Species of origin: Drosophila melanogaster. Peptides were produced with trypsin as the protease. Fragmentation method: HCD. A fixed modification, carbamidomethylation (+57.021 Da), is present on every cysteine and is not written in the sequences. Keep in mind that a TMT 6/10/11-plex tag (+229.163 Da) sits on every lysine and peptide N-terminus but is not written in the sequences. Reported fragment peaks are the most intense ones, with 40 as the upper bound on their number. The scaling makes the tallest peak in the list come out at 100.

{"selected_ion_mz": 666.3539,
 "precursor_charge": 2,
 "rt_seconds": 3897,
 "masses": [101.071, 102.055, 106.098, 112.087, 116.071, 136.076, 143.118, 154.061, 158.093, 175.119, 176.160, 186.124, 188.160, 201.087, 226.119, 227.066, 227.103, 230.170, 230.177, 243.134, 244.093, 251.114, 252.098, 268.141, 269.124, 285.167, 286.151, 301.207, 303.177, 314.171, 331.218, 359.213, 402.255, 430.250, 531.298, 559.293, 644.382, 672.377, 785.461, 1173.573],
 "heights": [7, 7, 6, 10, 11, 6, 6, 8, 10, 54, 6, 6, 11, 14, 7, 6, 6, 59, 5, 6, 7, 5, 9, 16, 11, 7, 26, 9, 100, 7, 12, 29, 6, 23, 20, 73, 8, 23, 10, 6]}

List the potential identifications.
#1 EAEILEDQR [0.99]

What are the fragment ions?
imm(Q) = 101.07; imm(E) = 102.06; imm(R-NH3) = 112.09; y1-NH3+ = 158.09; y1+ = 175.12; internal-AE = 201.09; intact tag = 230.17; internal-EI = 243.13; internal-DQ = 244.09; y2-H2O+ = 285.17; y2-NH3+ = 286.15; y2+ = 303.18; internal-AEI = 314.17; a1+ = 331.22; b1+ = 359.21; a2+ = 402.26; b2+ = 430.25; a3+ = 531.30; b3+ = 559.29; a4+ = 644.38; b4+ = 672.38; b5+ = 785.46